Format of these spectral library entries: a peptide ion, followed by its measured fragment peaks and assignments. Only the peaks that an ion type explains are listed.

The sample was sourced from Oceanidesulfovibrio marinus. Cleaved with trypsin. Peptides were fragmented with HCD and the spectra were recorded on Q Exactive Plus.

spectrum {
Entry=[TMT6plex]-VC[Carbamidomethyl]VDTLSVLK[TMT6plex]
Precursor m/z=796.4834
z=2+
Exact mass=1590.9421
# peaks
230.17:100 cleaved tag
301.24:21 a1
329.24:48 b1
376.27:62 y1
489.27:17 b2
489.36:32 y2
560.34:7 a3
588.34:12 b3
588.43:12 y3
675.46:22 y4
703.36:42 b4
787.48:19 prec-H2O++
788.54:8 y5
804.41:12 b5
889.59:28 y6
917.49:13 b6
1004.52:8 b7
1004.62:13 y7
1085.58:10 b8-H2O
1216.68:12 b9
1263.72:25 y9
}
Match confidence: 99%